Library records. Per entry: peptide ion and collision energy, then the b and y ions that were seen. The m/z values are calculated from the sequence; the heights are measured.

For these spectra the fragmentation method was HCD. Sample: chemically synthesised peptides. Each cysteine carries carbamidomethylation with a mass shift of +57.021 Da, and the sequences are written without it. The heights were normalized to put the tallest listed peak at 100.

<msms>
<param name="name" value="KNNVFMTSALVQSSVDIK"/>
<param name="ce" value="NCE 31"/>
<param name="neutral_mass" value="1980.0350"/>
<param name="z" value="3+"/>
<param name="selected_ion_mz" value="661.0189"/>
<mzs>147.113 260.197 367.686 375.224 456.257 553.787 561.324 603.321 603.325 648.356 734.365 763.400 776.415 835.413 861.430 875.483 922.445 988.567 993.482 1106.566 1205.635</mzs>
<intensities>87 53 11 28 13 12 28 37 37 91 42 17 95 21 22 100 15 24 68 52 17</intensities>
<ann>"y1" "y2" "b6(2+)" "y3" "b4" "b10(2+)" "y5" "b11(2+)" "b5" "y6" "b6" "y14(2+)" "y7" "b7" "b16(2+)" "y8" "b8" "y9" "b9" "b10" "b11"</ann>
</msms>

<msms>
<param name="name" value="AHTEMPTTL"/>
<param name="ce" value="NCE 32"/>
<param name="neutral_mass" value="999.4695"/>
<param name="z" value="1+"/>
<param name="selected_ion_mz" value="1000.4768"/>
<mzs>209.103 233.150 310.151 431.250 439.194 562.291 570.234</mzs>
<intensities>66 7 32 30 100 12 60</intensities>
<ann>"b2" "y2" "b3" "y4" "b4" "y5" "b5"</ann>
</msms>

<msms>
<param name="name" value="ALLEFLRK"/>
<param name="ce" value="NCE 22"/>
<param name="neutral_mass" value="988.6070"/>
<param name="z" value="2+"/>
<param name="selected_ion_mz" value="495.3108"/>
<mzs>147.113 185.128 298.213 303.214 346.708 403.250 416.298 422.258 427.255 459.792 563.366 574.324 687.408 692.409 805.493 843.509</mzs>
<intensities>9 46 18 4 3 100 7 4 7 21 29 3 1 49 58 9</intensities>
<ann>"y1" "b2" "b3" "y2" "y5(2+)" "y6(2+)" "y3" "b7(2+)" "b4" "y7(2+)" "y4" "b5" "b6" "y5" "y6" "b7"</ann>
</msms>

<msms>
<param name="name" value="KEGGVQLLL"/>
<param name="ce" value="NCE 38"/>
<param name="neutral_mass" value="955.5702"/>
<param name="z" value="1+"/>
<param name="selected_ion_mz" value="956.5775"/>
<mzs>258.145 315.166 372.188 471.256 599.315 712.399</mzs>
<intensities>52 87 52 100 98 70</intensities>
<ann>"b2" "b3" "b4" "b5" "b6" "b7"</ann>
</msms>

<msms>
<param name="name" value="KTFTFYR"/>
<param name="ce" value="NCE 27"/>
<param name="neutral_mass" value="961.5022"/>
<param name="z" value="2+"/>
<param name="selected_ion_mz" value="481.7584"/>
<mzs>175.119 230.150 338.182 367.187 377.218 478.266 485.251 586.298 625.334 733.367 788.398 834.414</mzs>
<intensities>5 7 2 1 1 1 6 20 1 70 1 100</intensities>
<ann>"y1" "b2" "y2" "y5(2+)" "b3" "b4" "y3" "y4" "b5" "y5" "b6" "y6"</ann>
</msms>

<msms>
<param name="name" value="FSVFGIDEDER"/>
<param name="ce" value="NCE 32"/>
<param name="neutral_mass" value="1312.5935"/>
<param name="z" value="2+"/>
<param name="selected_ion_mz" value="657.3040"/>
<mzs>175.119 235.108 304.162 334.176 388.675 419.188 481.245 490.720 538.266 540.254 548.231 663.258 776.342 833.364 980.432 1079.500 1166.532</mzs>
<intensities>7 25 33 9 1 5 1 7 1 1 15 32 17 96 100 19 12</intensities>
<ann>"y1" "b2" "y2" "b3" "y6(2+)" "y3" "b4" "y8(2+)" "b5" "y9(2+)" "y4" "y5" "y6" "y7" "y8" "y9" "y10"</ann>
</msms>

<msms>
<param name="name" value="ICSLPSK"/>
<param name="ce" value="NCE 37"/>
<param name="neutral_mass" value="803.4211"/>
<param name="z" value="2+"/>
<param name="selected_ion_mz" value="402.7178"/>
<mzs>147.113 234.145 274.122 331.198 346.176 361.154 444.282 531.314 691.344</mzs>
<intensities>17 28 4 100 1 9 7 5 10</intensities>
<ann>"y1" "y2" "b2" "y3" "y6(2+)" "b3" "y4" "y5" "y6"</ann>
</msms>

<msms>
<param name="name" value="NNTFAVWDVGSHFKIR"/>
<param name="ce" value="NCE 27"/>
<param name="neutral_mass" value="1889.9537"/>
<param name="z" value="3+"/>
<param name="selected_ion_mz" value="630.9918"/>
<mzs>175.119 229.093 288.203 330.141 350.716 416.298 422.743 472.277 529.791 563.366 622.830 672.365 700.425 707.883 781.417 787.457 831.941 833.394 844.479 888.963 943.547 1058.574 1244.653</mzs>
<intensities>5 29 1 11 2 1 2 22 10 4 64 51 2 92 100 2 74 3 19 7 7 9 9</intensities>
<ann>"y1" "b2" "y2" "b3" "y5(2+)" "y3" "y7(2+)" "y8(2+)" "y9(2+)" "y4" "y10(2+)" "y11(2+)" "y5" "y12(2+)" "y13(2+)" "y6" "y14(2+)" "b7" "y7" "y15(2+)" "y8" "y9" "y10"</ann>
</msms>

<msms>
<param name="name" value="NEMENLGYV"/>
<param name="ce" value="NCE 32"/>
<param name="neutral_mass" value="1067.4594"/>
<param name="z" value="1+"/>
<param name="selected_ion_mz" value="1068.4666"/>
<mzs>244.093 281.150 338.171 375.133 451.255 504.176 565.298 618.219 694.341 731.303 788.324 951.388</mzs>
<intensities>100 10 10 75 7 29 10 21 3 34 9 2</intensities>
<ann>"b2" "y2" "y3" "b3" "y4" "b4" "y5" "b5" "y6" "b6" "b7" "b8"</ann>
</msms>

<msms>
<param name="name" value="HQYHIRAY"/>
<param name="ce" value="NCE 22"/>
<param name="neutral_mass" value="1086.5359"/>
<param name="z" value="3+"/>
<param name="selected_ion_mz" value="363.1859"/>
<mzs>182.081 266.125 283.627 330.185 340.169 409.219 411.716 418.220 429.188 453.738 475.746 522.303 566.247 659.362</mzs>
<intensities>20 17 52 18 6 29 11 6 18 8 13 100 15 10</intensities>
<ann>"y1" "b2" "b4(2+)" "y5(2+)" "b5(2+)" "y3" "y6(2+)" "b6(2+)" "b3" "b7(2+)" "y7(2+)" "y4" "b4" "y5"</ann>
</msms>

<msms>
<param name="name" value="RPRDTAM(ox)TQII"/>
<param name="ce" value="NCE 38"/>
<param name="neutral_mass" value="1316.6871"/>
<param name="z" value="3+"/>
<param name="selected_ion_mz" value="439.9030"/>
<mzs>132.102 245.186 254.161 263.148 313.672 349.191 422.708 473.232 525.289 537.261</mzs>
<intensities>88 14 6 50 19 100 56 27 15 37</intensities>
<ann>"y1" "y2" "b2" "b4(2+)" "b5(2+)" "b6(2+)" "b7(2+)" "b8(2+)" "b4" "b9(2+)"</ann>
</msms>

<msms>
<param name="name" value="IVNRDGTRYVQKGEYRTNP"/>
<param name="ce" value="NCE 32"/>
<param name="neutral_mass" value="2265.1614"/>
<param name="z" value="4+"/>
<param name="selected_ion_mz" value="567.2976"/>
<mzs>116.071 213.160 456.754 482.746 496.607 539.622 556.953 587.820 598.331 650.326 651.849 685.344 715.897 717.707 718.366 779.368 836.390 964.485</mzs>
<intensities>43 3 7 9 8 5 36 29 34 27 66 11 45 86 100 19 53 4</intensities>
<ann>"y1" "b2" "b8(2+)" "y8(2+)" "b13(3+)" "b14(3+)" "y14(3+)" "b10(2+)" "b5" "y5" "b11(2+)" "y17(3+)" "b12(2+)" "b18(3+)" "y18(3+)" "y6" "y7" "y8"</ann>
</msms>